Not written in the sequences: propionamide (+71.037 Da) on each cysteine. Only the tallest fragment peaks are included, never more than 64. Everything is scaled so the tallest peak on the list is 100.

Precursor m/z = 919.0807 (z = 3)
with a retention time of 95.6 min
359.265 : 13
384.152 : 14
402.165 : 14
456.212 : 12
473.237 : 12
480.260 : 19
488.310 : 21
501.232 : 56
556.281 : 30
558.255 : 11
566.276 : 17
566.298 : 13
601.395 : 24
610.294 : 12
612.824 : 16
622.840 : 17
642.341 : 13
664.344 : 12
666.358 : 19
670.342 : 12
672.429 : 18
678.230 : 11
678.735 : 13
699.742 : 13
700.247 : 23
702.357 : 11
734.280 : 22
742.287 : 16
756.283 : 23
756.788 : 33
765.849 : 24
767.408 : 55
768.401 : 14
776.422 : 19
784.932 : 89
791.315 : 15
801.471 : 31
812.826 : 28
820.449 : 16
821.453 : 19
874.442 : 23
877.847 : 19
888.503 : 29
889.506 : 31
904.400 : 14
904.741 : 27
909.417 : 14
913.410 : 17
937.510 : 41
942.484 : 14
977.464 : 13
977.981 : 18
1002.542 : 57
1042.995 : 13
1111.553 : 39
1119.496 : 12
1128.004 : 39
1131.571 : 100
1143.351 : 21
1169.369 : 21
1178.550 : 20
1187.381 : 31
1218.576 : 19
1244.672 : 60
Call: DATNVGDEGGFAPNILENSEALELVK with an iron(III) ion in place of three protons (+52.911 Da) (unlocalised), probability 90%
Protein match: Gamma-enolase (ENO2, P09104) | Residues: 203-228 | Organism: Homo sapiens | Precursor neutral mass: 2754.220 Da
Marked peaks:
* 359.265 = y3
* 384.152 = b4-H2O
* 402.165 = b4
* 473.237 = a5
* 488.310 = y4
* 501.232 = b5
* 558.255 = b6
* 566.298 = y10++
* 601.395 = y5
* 622.840 = y11++
* 672.429 = y6
* 776.422 = y14-NH3++
* 784.932 = y14++
* 801.471 = y7
* 820.449 = y15++
* 888.503 = y8
* 889.506 = y8 isotope
* 913.410 = parent-NH3+++
* 942.484 = y18-NH3++
* 1002.542 = y9
* 1119.496 = y21-NH3++
* 1128.004 = y21++
* 1169.369 = b12-H2O
* 1187.381 = b12
* 1244.672 = y11

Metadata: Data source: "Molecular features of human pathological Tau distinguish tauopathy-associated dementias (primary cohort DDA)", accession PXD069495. Material from Homo sapiens was analysed. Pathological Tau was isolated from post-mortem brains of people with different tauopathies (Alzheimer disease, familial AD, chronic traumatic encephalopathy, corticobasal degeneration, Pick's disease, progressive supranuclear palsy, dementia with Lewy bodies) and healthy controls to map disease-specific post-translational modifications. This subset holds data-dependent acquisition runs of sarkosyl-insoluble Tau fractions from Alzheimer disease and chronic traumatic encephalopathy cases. Experimental condition: material: cerebral cortex; clinical group: chronic traumatic encephalopathy; extract: sarkosyl-insoluble fraction. Digestion was done with trypsin. Measured on timsTOF Pro.